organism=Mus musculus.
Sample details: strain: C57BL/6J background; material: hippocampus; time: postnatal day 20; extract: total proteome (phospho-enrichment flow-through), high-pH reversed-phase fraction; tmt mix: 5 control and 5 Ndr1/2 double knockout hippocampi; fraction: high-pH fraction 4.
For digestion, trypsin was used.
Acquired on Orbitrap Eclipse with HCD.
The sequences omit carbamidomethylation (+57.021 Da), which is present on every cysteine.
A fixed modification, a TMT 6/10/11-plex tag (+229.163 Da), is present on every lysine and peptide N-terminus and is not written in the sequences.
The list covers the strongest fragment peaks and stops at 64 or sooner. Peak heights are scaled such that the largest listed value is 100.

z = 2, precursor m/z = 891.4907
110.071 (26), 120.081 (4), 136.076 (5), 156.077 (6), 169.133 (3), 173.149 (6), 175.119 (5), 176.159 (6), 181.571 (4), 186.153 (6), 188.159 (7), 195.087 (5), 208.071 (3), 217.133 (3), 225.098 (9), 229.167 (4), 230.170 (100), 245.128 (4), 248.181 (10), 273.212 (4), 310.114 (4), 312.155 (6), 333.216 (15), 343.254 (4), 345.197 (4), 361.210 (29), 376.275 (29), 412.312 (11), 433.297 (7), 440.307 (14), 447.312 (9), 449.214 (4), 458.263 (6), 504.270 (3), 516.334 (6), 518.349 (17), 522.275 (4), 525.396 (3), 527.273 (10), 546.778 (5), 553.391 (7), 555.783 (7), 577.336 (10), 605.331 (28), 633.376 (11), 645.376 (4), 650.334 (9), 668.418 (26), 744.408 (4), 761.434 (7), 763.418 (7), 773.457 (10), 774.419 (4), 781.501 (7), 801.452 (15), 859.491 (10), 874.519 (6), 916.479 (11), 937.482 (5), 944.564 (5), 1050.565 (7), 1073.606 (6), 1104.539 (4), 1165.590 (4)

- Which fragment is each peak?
  * 376.275 = y1 +K
* 433.297 = y2 +G
* 440.307 = b2 +PI
* 553.391 = b3 +I
* 668.418 = b4 +D
* 781.501 = b5 +L
* 944.564 = b6 +Y
* 1073.606 = b7 +E
* 516.334 = y3-CH4SO
* 645.376 = y4-CH4SO
* 774.419 = y5-CH4SO
* 937.482 = y6-CH4SO
* 1050.565 = y7-CH4SO
* 1165.590 = y8-CH4SO
* 412.312 = a2
* 525.396 = a3
* 859.491 = p-CH4SO²⁺
* 136.076 = Imm-Y
* 230.170 = tag ion

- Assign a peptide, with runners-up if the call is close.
  * PIIDLYEEM(ox)GK (confidence 99%)

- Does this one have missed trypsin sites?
  None present.